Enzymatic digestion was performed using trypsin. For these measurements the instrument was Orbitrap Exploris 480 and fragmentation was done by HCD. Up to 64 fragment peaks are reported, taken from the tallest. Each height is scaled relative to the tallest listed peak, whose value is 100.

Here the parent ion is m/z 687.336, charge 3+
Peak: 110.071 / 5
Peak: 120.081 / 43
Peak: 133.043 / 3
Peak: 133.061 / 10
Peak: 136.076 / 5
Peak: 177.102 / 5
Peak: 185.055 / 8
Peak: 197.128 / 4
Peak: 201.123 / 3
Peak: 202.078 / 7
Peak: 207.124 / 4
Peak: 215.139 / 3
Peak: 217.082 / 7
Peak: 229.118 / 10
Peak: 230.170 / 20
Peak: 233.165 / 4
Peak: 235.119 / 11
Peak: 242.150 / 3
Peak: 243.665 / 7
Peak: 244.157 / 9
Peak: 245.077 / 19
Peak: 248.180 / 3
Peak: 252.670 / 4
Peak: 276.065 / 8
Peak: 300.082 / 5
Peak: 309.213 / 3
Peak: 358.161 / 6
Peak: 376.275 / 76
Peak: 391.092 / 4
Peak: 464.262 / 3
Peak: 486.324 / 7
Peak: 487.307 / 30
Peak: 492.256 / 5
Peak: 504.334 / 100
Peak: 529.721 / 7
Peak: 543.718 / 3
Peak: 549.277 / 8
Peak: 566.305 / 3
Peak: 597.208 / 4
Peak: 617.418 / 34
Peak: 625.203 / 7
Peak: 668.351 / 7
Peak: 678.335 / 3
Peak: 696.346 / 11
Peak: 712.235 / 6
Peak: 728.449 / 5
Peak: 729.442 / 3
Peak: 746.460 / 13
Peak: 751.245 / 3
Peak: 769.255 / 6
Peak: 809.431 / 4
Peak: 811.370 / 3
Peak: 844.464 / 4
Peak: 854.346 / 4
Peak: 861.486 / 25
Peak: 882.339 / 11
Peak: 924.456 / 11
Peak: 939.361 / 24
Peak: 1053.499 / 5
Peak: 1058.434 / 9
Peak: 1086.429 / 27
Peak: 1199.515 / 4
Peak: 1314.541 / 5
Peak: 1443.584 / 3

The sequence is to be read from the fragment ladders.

For precursor m/z 687.336 and charge 3+: neutral mass 2058.986 Da.

y series (read from the C-terminus; start 19.018, water plus a proton):
y1 376.275: +357.257 = K(+229.16)
y2 504.334: +128.059 = Q
y3 617.418: +113.084 = L/I
y4 746.460: +129.042 = E
y5 861.486: +115.026 = D
From the last y ion up to MH+: 1198.51 = an unassigned stretch

b ladder, read from the N-terminal end, beginning with a proton (1.007):
b2 276.065: +275.058 = possibly C(+57.02) + D
b3 391.092: +115.027 = D
b5 625.203: +234.111 = possibly A + Y, or F + S, or H + P
b6 712.235: +87.032 = S
b7 769.255: +57.020 = G
b8 882.339: +113.084 = L/I
b9 939.361: +57.022 = G
b10 1086.429: +147.068 = F
b11 1199.515: +113.086 = L/I
b12 1314.541: +115.026 = D
b13 1443.584: +129.043 = E
Last b -> MH+ - H2O (whole peptide): 598.40 = an unassigned stretch

Together the steps give (275.058 Da)D(234.111 Da)SGLGFLDELQK[TMT6plex], with each open stretch written as its mass. Any L could be I.

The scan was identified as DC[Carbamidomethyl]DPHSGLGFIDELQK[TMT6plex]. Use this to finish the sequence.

Gap 275.058 -> DC[Carbamidomethyl] (275.058)
Gap 234.111 -> PH (234.112)
The peptide's calculated mass is 2058.988 Da.

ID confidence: confident
Assignments: 110.071: imm(H); 120.081: imm(F); 133.043: imm(C(cam)); 201.123: internal ID-28; 207.124: internal PH-28; 217.082: internal DE-28; 229.118: internal ID; 230.170: tag ion; 235.119: internal PH; 242.150: internal LQ; 244.157: y_2-17^2; 245.077: internal DE; 252.670: y_2^2; 276.065: b_2; 309.213: y_3^2; 358.161: internal IDE; 376.275: y_1; 391.092: b_3; 486.324: y_2-18; 487.307: y_2-17; 492.256: internal PHSGL; 504.334: y_2; 543.718: b_10^2; 549.277: internal PHSGLG; 597.208: a_5; 617.418: y_3; 625.203: b_5; 712.235: b_6; 728.449: y_4-18; 746.460: y_4; 751.245: b_7-18; 769.255: b_7; 844.464: y_5-17; 854.346: a_8; 861.486: y_5; 882.339: b_8; 939.361: b_9; 1058.434: a_10; 1086.429: b_10; 1199.515: b_11; 1314.541: b_12; 1443.584: b_13